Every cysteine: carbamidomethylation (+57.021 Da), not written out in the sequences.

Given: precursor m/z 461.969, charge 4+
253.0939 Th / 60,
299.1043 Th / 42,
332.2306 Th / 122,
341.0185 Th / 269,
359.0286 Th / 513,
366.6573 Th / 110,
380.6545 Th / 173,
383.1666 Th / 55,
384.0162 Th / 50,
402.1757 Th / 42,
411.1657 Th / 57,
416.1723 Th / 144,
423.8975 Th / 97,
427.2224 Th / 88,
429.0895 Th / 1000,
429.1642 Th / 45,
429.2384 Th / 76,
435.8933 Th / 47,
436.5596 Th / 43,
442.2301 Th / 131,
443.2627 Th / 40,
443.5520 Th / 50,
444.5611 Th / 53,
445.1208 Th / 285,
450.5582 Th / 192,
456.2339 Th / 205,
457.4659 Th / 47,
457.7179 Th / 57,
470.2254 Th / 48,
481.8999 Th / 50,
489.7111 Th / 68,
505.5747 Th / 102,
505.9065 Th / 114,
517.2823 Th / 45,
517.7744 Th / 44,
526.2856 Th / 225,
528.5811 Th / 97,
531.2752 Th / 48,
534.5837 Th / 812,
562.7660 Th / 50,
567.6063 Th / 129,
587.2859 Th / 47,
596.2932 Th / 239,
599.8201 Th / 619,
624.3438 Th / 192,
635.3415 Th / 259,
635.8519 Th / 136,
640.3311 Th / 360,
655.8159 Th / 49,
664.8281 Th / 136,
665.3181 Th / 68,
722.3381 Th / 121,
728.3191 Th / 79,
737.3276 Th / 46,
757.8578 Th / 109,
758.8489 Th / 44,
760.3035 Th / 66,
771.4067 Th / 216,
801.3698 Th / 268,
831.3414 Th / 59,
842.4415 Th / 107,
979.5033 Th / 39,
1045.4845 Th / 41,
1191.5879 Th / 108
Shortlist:
1. GSVSADHPDHAFYEGKK, probability 0.99
Molecular formula: C81H117N23O27
Bond coverage: 11 of 16
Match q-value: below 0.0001
Protein: Acyl-CoA dehydrogenase (MXAN_4671, Q1D3D6)
Protein positions: 559-575
Order not fixed by the main ion series: G1-S2, P8-D9, Y13-E14, G15-K17
Fragment annotation:
253.0939 Th / 60 [unknown],
299.1043 Th / 42 [unknown],
332.2306 Th / 122 [y3],
341.0185 Th / 269 [unknown],
359.0286 Th / 513 [unknown],
366.6573 Th / 110 [unknown],
380.6545 Th / 173 [unknown],
383.1666 Th / 55 [unknown],
384.0162 Th / 50 [unknown],
402.1757 Th / 42 [unknown],
411.1657 Th / 57 [int(SADH)],
416.1723 Th / 144 [unknown],
423.8975 Th / 97 [unknown],
427.2224 Th / 88 [unknown],
429.0895 Th / 1000 [unknown],
429.1642 Th / 45 [unknown],
429.2384 Th / 76 [unknown],
435.8933 Th / 47 [unknown],
436.5596 Th / 43 [unknown],
442.2301 Th / 131 [unknown],
443.2627 Th / 40 [y4-H2O],
443.5520 Th / 50 [y11+++],
444.5611 Th / 53 [unknown],
445.1208 Th / 285 [unknown],
450.5582 Th / 192 [unknown],
456.2339 Th / 205 [unknown],
457.4659 Th / 47 [precursor-H2O++++],
457.7179 Th / 57 [precursor-NH3++++],
470.2254 Th / 48 [unknown],
481.8999 Th / 50 [y12+++],
489.7111 Th / 68 [unknown],
505.5747 Th / 102 [y13+++],
505.9065 Th / 114 [y13+++ iso1],
517.2823 Th / 45 [unknown],
517.7744 Th / 44 [unknown],
526.2856 Th / 225 [unknown],
528.5811 Th / 97 [unknown],
531.2752 Th / 48 [unknown],
534.5837 Th / 812 [y14+++],
562.7660 Th / 50 [unknown],
567.6063 Th / 129 [y15+++],
587.2859 Th / 47 [y10-H2O++],
596.2932 Th / 239 [y10++],
599.8201 Th / 619 [unknown],
624.3438 Th / 192 [y5],
635.3415 Th / 259 [unknown],
635.8519 Th / 136 [unknown],
640.3311 Th / 360 [unknown],
655.8159 Th / 49 [y11-H2O++],
664.8281 Th / 136 [y11++],
665.3181 Th / 68 [unknown],
722.3381 Th / 121 [y12++],
728.3191 Th / 79 [unknown],
737.3276 Th / 46 [unknown],
757.8578 Th / 109 [y13++],
758.8489 Th / 44 [unknown],
760.3035 Th / 66 [unknown],
771.4067 Th / 216 [y6],
801.3698 Th / 268 [y14++],
831.3414 Th / 59 [unknown],
842.4415 Th / 107 [y7],
979.5033 Th / 39 [y8],
1045.4845 Th / 41 [unknown],
1191.5879 Th / 108 [y10]

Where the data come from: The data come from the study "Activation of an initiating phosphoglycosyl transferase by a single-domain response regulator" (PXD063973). Sample source (organism): Myxococcus xanthus DK 1622. The proteins had been digested by trypsin. Fragmentation was carried out by HCD, with Orbitrap Exploris 480 as the instrument.